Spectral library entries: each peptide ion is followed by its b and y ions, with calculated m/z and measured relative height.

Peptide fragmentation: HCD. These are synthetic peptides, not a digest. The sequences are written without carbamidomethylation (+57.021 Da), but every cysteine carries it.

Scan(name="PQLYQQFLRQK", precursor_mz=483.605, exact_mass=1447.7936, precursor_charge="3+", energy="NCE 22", peaks=[(147.1128, 2.9, "y1"), (226.1186, 30.2, "b2"), (272.6819, 0.9, "y4++"), (275.1714, 0.8, "y2"), (339.2027, 10.3, "b3"), (346.2161, 3.1, "y5++"), (410.2454, 2.9, "y6++"), (431.2725, 6.0, "y3"), (474.2747, 4.9, "y7++"), (502.2660, 6.5, "b4"), (544.3566, 14.8, "y4"), (555.8063, 19.6, "y8++"), (587.8220, 2.2, "b9++"), (612.3484, 100.0, "y9++"), (630.3246, 7.5, "b5"), (651.8513, 5.0, "b10++"), (676.3777, 56.5, "y10++"), (691.4250, 14.5, "y5"), (758.3832, 8.4, "b6"), (819.4835, 6.0, "y6"), (905.4516, 2.2, "b7")])

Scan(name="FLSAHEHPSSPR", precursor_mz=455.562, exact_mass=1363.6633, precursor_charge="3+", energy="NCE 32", peaks=[(175.1190, 33.9, "y1"), (261.1598, 14.5, "b2"), (272.1479, 8.4, "y5++"), (340.6774, 5.5, "y6++"), (359.2037, 3.0, "y3"), (446.2358, 13.6, "y4"), (473.7281, 42.0, "y8++"), (509.2467, 19.9, "y9++"), (543.2885, 95.1, "y5"), (552.7627, 100.0, "y10++"), (609.3047, 22.5, "y11++"), (680.3475, 47.2, "y6"), (685.3304, 4.4, "b6"), (809.3900, 29.0, "y7"), (946.4490, 3.7, "y8")])

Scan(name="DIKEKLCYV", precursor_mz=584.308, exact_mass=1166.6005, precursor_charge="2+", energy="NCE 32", peaks=[(118.0863, 16.1, "y1"), (229.1183, 20.9, "b2"), (281.1496, 62.9, "y2"), (357.2133, 5.5, "b3"), (364.2211, 2.3, "b6++"), (441.1802, 23.2, "y3"), (444.2364, 12.2, "b7++"), (470.2520, 100.0, "y7++"), (486.2558, 20.9, "b4"), (525.7681, 14.1, "b8++"), (526.7941, 49.3, "y8++"), (554.2643, 4.2, "y4"), (614.3508, 11.2, "b5"), (682.3593, 28.7, "y5"), (727.4349, 14.5, "b6"), (811.4019, 65.4, "y6"), (887.4655, 19.2, "b7"), (939.4968, 83.3, "y7"), (1050.5288, 5.5, "b8")])

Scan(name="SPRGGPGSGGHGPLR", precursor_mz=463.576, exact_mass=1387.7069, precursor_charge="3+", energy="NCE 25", peaks=[(175.1190, 20.2, "y1"), (290.1717, 53.4, "y5++"), (318.6824, 8.5, "y6++"), (347.1932, 21.0, "y7++"), (348.6748, 3.4, "b8++"), (377.1855, 3.1, "b9++"), (385.2558, 20.5, "y3"), (390.7092, 13.5, "y8++"), (405.6963, 9.0, "b10++"), (442.2773, 100.0, "y4"), (455.2361, 3.7, "b5"), (467.7463, 2.9, "y10++"), (474.2257, 63.1, "b11++"), (502.7365, 33.2, "b12++"), (524.7678, 3.0, "y12++"), (579.3362, 15.2, "y5"), (607.8049, 22.4, "b14++"), (609.3104, 16.5, "b7"), (636.3576, 8.7, "y6"), (693.3791, 10.9, "y7"), (696.3423, 8.5, "b8"), (753.3638, 11.5, "b9"), (810.3853, 45.7, "b10"), (837.4326, 4.5, "y9")])

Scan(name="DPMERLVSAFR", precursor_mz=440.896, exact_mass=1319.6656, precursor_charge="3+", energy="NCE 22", peaks=[(175.1190, 1.3, "y1"), (213.0870, 10.6, "b2"), (240.6319, 4.0, "y4++"), (290.1661, 1.7, "y5++"), (315.1392, 3.5, "b5++"), (322.1874, 3.0, "y2"), (344.1275, 2.4, "b3"), (371.6812, 10.9, "b6++"), (393.2245, 4.9, "y3"), (421.2155, 10.3, "b7++"), (424.7587, 7.7, "y7++"), (464.7315, 2.0, "b8++"), (473.1701, 0.6, "b4"), (480.2565, 44.0, "y4"), (489.2800, 40.4, "y8++"), (554.8002, 100.0, "y9++"), (579.3250, 5.3, "y5"), (603.3266, 10.0, "y10++"), (629.2712, 3.3, "b5"), (692.4090, 0.6, "y6"), (742.3552, 11.1, "b6"), (841.4236, 1.2, "b7")])